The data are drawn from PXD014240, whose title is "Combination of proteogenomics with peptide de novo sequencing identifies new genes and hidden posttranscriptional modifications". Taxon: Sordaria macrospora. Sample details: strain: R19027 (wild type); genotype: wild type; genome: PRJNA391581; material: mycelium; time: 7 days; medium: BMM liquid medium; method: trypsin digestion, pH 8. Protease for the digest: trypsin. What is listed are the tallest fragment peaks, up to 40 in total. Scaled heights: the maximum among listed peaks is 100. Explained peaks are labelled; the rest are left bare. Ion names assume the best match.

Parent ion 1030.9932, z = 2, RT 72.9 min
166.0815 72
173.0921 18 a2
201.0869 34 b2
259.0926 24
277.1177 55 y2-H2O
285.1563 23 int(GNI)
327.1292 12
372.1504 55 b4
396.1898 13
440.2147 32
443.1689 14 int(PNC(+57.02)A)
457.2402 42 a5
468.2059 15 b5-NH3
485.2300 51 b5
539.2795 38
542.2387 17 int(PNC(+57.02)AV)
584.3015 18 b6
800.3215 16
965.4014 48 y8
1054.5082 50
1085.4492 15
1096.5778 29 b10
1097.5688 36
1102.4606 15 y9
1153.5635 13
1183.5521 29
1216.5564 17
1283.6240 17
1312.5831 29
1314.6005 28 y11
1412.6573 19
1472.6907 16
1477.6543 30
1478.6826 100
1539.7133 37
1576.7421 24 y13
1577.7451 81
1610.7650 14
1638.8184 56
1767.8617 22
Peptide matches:
  AEGNIVYVLHPNC(+57.02)AVEEF [fairly confident]
PTMs: carbamidomethylation on C13 | Elemental formula: C92H137N23O29S | Monoisotopic mass: 2059.9673 Da | Source protein: DNA replication licensing factor MCM6 (SMACR_07160, A0A8S8ZTQ8) | Position in protein: 954-971 | Protein's organism: Sordaria macrospora | Measured neutral mass: 2059.972 Da